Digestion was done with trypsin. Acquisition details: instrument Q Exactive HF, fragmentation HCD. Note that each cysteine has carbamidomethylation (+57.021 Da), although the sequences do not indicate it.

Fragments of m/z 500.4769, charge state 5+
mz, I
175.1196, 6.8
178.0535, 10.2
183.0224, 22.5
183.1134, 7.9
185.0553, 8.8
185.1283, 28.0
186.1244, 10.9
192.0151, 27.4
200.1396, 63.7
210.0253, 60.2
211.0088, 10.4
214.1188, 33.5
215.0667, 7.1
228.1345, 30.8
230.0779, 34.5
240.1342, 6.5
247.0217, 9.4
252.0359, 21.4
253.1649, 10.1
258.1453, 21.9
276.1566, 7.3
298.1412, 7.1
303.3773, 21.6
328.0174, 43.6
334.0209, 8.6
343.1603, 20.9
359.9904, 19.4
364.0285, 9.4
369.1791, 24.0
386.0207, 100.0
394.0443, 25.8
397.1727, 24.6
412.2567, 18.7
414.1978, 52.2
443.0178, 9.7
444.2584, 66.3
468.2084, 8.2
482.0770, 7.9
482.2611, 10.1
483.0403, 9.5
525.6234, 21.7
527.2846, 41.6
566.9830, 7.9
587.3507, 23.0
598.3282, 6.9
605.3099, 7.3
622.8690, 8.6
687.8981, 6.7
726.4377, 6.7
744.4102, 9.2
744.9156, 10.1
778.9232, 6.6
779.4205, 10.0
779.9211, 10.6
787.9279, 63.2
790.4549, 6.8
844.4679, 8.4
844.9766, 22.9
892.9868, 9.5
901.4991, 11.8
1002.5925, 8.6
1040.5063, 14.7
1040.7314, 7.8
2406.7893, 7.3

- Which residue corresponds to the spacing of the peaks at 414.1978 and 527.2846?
  The two peaks differ by 113.0868; this matches leucine or isoleucine (L/I), residue mass 113.0841.

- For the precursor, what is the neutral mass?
  2497.348 Da, obtained as 5 × (m/z − 1.00728).

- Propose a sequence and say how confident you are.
  * AIDNLAVNLSNENKKSEIEKLR (confidence 99%)

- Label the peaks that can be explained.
  175.12 -> y_1 | 185.13 -> b_2 | 200.14 -> y_3-NH3++ | 343.16 -> internal-IDN | 397.17 -> b_4-NH3 | 414.20 -> b_4 | 525.62 -> y_13+++ | 527.28 -> b_5 | 598.33 -> b_6 | 622.87 -> y_10++ | 744.41 -> y_12++ | 744.92 -> y_12++ iso1 | 778.92 -> y_13-H2O++ | 779.42 -> y_13-NH3++ | 779.92 -> y_13-NH3++ iso1 | 787.93 -> y_13++ | 844.47 -> y_14++ | 892.99 -> y_15-NH3++ | 901.50 -> y_15++ | 1002.59 -> y_8